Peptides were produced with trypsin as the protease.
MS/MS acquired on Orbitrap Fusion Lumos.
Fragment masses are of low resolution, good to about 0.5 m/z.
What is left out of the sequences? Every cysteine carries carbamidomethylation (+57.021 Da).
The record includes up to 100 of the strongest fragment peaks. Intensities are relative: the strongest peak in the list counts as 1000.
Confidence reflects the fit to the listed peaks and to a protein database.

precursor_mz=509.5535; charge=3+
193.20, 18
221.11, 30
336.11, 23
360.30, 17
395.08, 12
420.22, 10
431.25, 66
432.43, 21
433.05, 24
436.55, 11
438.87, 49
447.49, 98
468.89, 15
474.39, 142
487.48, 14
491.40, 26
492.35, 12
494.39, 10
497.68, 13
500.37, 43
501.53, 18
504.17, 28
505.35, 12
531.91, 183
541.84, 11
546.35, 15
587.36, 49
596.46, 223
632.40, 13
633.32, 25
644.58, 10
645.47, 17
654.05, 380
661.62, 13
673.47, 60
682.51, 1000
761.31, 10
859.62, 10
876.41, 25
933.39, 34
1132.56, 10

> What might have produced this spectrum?
YGDEDASRSDAGAGR
Posterior probability: 0.99
Close rivals: none in contention

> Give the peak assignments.
y5 431.25
y7 633.32
y10^2+ 474.39
y11^2+ 531.91
y12^2+ 596.46
y13^2+ 654.05
y14^2+ 682.51
b2 221.11
b3 336.11
b8^2+ 447.49
b9^2+ 491.40
y12-18^2+ 587.36
y14-18^2+ 673.47
y5 isotope 432.43